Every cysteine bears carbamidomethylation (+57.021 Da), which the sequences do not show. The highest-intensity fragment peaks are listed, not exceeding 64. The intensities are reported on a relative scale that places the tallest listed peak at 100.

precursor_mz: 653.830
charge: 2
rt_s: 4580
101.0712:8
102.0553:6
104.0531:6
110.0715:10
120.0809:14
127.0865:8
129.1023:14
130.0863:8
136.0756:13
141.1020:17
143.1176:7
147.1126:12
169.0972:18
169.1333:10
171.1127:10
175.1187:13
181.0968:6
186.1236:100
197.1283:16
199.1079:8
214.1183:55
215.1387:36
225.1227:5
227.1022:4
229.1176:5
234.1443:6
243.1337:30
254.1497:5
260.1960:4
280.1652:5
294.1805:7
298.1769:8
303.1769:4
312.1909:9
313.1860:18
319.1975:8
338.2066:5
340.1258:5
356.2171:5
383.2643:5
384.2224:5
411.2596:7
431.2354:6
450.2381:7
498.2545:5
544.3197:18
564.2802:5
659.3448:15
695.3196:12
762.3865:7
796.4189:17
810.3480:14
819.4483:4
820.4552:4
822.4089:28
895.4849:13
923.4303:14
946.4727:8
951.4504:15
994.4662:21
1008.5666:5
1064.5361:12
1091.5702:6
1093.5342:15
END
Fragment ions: 104.05 -> immonium M | 129.10 -> y1-H2O | 130.09 -> y1-NH3 | 147.11 -> y1 | 186.12 -> a2 | 214.12 -> b2 | 313.19 -> b3 | 319.20 -> y3 | 383.26 -> internal VVAL | 384.22 -> b4 | 450.24 -> y4 | 564.28 -> y5 | 695.32 -> y6 | 810.35 -> y7 | 923.43 -> y8 | 994.47 -> y9 | 1093.53 -> y10
Rank 1: NVVALDMNMATK
Probability correct: 99%
Mods: none
Chemical formula: C54H95N15O18S2
Calculated mass: 1305.6421 Da
Intensity explained: 40%
Cleavages seen: 9 of 11
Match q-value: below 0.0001
Protein match: Low density lipoprotein receptor a (ldlra, A0A8C4IPA3)
Taxon: Dicentrarchus labrax

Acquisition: The sample derives from Dicentrarchus labrax. The sample: material: liver; time: 85 days of feeding. Peptides were produced with trypsin as the protease. Recorded on Q Exactive.